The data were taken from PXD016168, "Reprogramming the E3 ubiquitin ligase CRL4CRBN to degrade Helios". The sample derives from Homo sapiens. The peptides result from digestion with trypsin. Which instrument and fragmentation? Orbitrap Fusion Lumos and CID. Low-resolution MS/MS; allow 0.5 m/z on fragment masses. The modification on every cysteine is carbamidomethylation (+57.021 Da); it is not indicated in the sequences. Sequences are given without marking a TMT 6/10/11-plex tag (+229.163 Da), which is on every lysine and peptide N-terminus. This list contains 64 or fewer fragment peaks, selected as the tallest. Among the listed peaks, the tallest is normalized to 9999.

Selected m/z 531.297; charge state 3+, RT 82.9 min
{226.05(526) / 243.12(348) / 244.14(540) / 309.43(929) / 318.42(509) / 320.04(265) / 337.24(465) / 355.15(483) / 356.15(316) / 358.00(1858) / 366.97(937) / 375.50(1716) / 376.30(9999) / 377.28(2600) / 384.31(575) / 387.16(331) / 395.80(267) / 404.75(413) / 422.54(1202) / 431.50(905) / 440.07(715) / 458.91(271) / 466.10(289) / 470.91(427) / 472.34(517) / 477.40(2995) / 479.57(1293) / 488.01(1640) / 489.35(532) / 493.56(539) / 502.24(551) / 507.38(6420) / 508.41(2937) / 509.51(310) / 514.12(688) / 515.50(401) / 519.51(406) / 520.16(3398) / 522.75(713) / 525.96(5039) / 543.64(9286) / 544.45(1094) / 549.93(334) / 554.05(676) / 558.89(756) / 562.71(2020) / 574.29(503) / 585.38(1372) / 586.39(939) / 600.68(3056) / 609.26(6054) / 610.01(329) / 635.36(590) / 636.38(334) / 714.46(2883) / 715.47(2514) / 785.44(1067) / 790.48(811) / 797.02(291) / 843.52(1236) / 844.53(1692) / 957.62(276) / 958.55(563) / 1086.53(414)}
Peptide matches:
- LELEENQMK: 0.99
Chemical formula: C63[13C]8H120N14[15N]2O22S; Explained intensity: 54%; Bonds covered: 7 of 8; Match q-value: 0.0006
Peaks accounted for:
{226.05(526) "none" / 243.12(348) "none" / 244.14(540) "none" / 309.43(929) "none" / 318.42(509) "none" / 320.04(265) "none" / 337.24(465) "none" / 355.15(483) "none" / 356.15(316) "none" / 358.00(1858) "b4++" / 366.97(937) "none" / 375.50(1716) "y4++" / 376.30(9999) "y1+" / 377.28(2600) "y1+ isotope" / 384.31(575) "none" / 387.16(331) "none" / 395.80(267) "none" / 404.75(413) "none" / 422.54(1202) "b5++" / 431.50(905) "none" / 440.07(715) "none" / 458.91(271) "none" / 466.10(289) "none" / 470.91(427) "none" / 472.34(517) "b2+" / 477.40(2995) "none" / 479.57(1293) "b6++" / 488.01(1640) "none" / 489.35(532) "y2-H2O+" / 493.56(539) "none" / 502.24(551) "none" / 507.38(6420) "y2+" / 508.41(2937) "y2+ isotope" / 509.51(310) "none" / 514.12(688) "none" / 515.50(401) "none" / 519.51(406) "none" / 520.16(3398) "none" / 522.75(713) "none" / 525.96(5039) "none" / 543.64(9286) "b7++" / 544.45(1094) "none" / 549.93(334) "none" / 554.05(676) "none" / 558.89(756) "none" / 562.71(2020) "none" / 574.29(503) "none" / 585.38(1372) "b3+" / 586.39(939) "none" / 600.68(3056) "none" / 609.26(6054) "b8++" / 610.01(329) "none" / 635.36(590) "y3+" / 636.38(334) "none" / 714.46(2883) "b4+" / 715.47(2514) "none" / 785.44(1067) "none" / 790.48(811) "none" / 797.02(291) "none" / 843.52(1236) "b5+" / 844.53(1692) "none" / 957.62(276) "b6+" / 958.55(563) "none" / 1086.53(414) "none"}